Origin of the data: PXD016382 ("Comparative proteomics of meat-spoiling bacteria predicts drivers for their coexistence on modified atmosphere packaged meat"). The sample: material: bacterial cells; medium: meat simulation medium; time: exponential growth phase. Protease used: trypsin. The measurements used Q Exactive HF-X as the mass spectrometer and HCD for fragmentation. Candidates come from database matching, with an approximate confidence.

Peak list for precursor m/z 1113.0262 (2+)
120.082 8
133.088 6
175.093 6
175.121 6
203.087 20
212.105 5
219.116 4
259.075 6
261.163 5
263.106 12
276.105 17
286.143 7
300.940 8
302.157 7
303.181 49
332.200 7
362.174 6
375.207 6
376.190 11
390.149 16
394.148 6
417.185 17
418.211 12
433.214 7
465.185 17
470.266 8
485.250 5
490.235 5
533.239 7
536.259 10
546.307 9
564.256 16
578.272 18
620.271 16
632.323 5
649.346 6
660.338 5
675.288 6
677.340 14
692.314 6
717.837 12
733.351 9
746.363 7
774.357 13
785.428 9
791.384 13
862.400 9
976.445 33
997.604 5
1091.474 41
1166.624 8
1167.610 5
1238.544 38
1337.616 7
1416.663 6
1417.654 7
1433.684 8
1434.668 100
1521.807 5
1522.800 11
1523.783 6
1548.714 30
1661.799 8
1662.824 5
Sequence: MAVDFLNPVFN(deam)NELSDDQR [98%]
Modified residues: deamidation on N11
Molecular formula: C96H145N25O34S
Intensity explained: 73%
Bonds covered: 17 of 18
Source protein: Glucose-6-phosphate isomerase (pgi, A0A9Q3XVR7)
Protein's organism: Leuconostoc gasicomitatum
Order not shown by the fragments: M1-A2
Matched peaks:
120.082	immonium F
175.093	a2+
175.121	y1+
203.087	b2+
212.105	int. NP
261.163	int. FL
263.106	int. DF
286.143	int. AVD
302.157	b3+
303.181	y2+
362.174	int. VDF
375.207	int. FLN
376.190	int. DFL
417.185	b4+
418.211	y3+
433.214	int. AVDF
490.235	int. DFLN
533.239	y4+
536.259	a5+
564.256	b5+
620.271	y5+
649.346	a6+
677.340	b6+
717.837	y12++
733.351	y6+
774.357	b7-NH3+
791.384	b7+
862.400	y7+
976.445	y8+
1091.474	y9+
1238.544	y10+
1337.616	y11+
1416.663	y12-H2O+
1417.654	y12-H2O+ iso1
1434.668	y12+
1548.714	y13+
1661.799	y14+